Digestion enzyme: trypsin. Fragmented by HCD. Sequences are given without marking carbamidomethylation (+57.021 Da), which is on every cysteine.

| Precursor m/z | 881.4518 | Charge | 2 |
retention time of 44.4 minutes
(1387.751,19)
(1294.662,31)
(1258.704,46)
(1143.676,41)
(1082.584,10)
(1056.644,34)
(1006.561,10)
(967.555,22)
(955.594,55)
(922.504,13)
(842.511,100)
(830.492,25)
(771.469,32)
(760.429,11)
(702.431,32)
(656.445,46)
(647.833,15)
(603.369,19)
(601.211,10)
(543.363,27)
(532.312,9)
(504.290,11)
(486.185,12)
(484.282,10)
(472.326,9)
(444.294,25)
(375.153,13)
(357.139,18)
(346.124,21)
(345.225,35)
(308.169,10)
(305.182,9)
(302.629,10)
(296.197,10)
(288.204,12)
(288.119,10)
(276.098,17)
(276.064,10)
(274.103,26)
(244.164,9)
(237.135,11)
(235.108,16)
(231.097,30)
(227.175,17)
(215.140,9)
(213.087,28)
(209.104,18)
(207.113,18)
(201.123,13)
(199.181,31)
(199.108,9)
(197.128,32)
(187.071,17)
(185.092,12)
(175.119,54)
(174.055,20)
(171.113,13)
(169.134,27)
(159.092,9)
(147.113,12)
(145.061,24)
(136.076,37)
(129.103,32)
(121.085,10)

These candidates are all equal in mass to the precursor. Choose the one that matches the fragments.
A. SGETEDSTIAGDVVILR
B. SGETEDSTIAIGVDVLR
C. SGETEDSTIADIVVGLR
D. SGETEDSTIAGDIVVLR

C
Matched b and y ions: 12 for A, 12 for B, 16 for C and 12 for D.

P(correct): 0.99
What each peak is:
842.511  y8
955.594  y9
175.119  y1
656.445  y6
1258.704  y12
1143.676  y11
345.225  y3
1056.644  y10
771.469  y7
197.128  internal TI-H2O
231.097  internal ET
213.087  internal ET-H2O
543.363  y5
274.103  b3
444.294  y4
145.061  b2
346.124  internal TED
1387.751  y13
357.139  b4-H2O
187.071  internal GE
375.153  b4
171.113  internal GL
486.185  b5-H2O
288.204  y2
601.211  b6-H2O
288.119  internal GET
215.140  internal TI